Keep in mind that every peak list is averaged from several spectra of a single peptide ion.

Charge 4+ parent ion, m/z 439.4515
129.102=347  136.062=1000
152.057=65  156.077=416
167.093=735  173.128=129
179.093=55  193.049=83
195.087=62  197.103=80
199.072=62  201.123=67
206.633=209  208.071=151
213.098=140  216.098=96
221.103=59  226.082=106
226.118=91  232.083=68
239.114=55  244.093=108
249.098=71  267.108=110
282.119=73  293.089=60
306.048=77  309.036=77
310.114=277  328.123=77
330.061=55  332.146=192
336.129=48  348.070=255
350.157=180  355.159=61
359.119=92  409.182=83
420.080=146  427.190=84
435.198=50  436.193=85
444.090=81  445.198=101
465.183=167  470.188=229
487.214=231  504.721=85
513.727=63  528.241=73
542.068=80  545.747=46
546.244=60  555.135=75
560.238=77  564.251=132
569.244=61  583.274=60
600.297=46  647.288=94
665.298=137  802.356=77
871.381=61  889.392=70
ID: KNEDIEHSHTVDH(+57.02)H
Confidence: tentative, 55%
Other candidates: KNEDIEHSHTVDHH(+57.02) - tentative, 45%
Protein match: Multidrug efflux pump subunit AcrB (acrB, P31224); Protein's organism: Escherichia coli
Annotation, assuming the first:
129.102=347[none]  136.062=1000[none]
152.057=65[none]  156.077=416[y1]
167.093=735[none]  173.128=129[none]
179.093=55[none]  193.049=83[none]
195.087=62[none]  197.103=80[none]
199.072=62[none]  201.123=67[none]
206.633=209[none]  208.071=151[none]
213.098=140[none]  216.098=96[none]
221.103=59[none]  226.082=106[none]
226.118=91[b2-NH3]  232.083=68[none]
239.114=55[none]  244.093=108[none]
249.098=71[none]  267.108=110[none]
282.119=73[none]  293.089=60[none]
306.048=77[none]  309.036=77[none]
310.114=277[none]  328.123=77[none]
330.061=55[none]  332.146=192[y2-H2O]
336.129=48[none]  348.070=255[none]
350.157=180[y2]  355.159=61[b3-NH3]
359.119=92[int(NED)]  409.182=83[int(VDH(+57.02))]
420.080=146[none]  427.190=84[none]
435.198=50[p-NH3(4+)]  436.193=85[y7-H2O(2+)]
444.090=81[none]  445.198=101[y7(2+)]
465.183=167[y3]  470.188=229[b4-NH3]
487.214=231[b4]  504.721=85[y8-H2O(2+)]
513.727=63[y8(2+)]  528.241=73[none]
542.068=80[none]  545.747=46[b9(2+)]
546.244=60[y4-H2O]  555.135=75[none]
560.238=77[none]  564.251=132[y4]
569.244=61[y9-H2O(2+)]  583.274=60[b5-NH3]
600.297=46[b5]  647.288=94[y5-H2O]
665.298=137[y5]  802.356=77[y6]
871.381=61[y7-H2O]  889.392=70[y7]

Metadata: Species: Escherichia coli. The technique used to fragment the peptides was HCD.